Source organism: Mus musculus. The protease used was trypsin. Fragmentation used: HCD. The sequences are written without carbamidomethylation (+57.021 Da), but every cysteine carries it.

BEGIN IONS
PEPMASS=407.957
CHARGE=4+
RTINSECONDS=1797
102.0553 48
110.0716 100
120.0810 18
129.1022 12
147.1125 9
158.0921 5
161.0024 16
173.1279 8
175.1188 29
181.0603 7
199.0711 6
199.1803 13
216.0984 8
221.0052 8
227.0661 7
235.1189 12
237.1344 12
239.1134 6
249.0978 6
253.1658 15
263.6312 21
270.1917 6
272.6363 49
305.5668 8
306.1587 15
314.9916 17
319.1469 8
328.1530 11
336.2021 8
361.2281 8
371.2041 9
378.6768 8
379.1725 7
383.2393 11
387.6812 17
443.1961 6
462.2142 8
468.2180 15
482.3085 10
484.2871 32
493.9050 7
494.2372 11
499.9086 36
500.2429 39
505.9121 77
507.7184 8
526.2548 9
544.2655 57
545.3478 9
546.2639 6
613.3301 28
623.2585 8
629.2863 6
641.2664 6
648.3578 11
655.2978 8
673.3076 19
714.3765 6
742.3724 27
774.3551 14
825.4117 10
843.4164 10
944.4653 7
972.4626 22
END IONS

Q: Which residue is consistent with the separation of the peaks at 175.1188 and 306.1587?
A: Subtraction gives 131.0399, which matches the residue mass of methionine (M) (131.0405).

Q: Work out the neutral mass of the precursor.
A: 1627.799 Da. Working: subtract the proton mass 1.00728 from the m/z, then multiply by 4.

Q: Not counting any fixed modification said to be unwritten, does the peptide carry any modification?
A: No, nothing to report.

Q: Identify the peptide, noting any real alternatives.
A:
- ILRVDEETEHTMR 0.99

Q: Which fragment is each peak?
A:
102.0553 E immonium
110.0716 H immonium
158.0921 y(1)-NH3
175.1188 y(1)
199.1803 a(2)
239.1134 int(HT)
263.6312 y(4)-H2O²⁺
270.1917 int(LR)
272.6363 y(4)²⁺
306.1587 y(2)
328.1530 y(5)-H2O²⁺
371.2041 int(RVD)
378.6768 y(6)-H2O²⁺
387.6812 y(6)²⁺
443.1961 y(7)-H2O²⁺
468.2180 y(11)³⁺
484.2871 int(LRVD)
500.2429 int(RVDE)
505.9121 y(12)³⁺
507.7184 y(8)-H2O²⁺
526.2548 y(4)-H2O
544.2655 y(4)
655.2978 y(5)-H2O
673.3076 y(5)
774.3551 y(6)

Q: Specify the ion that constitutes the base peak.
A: m/z 110.0716 represents H immonium, namely the immonium ion of histidine.

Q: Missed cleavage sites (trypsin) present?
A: The count is 1, after R3.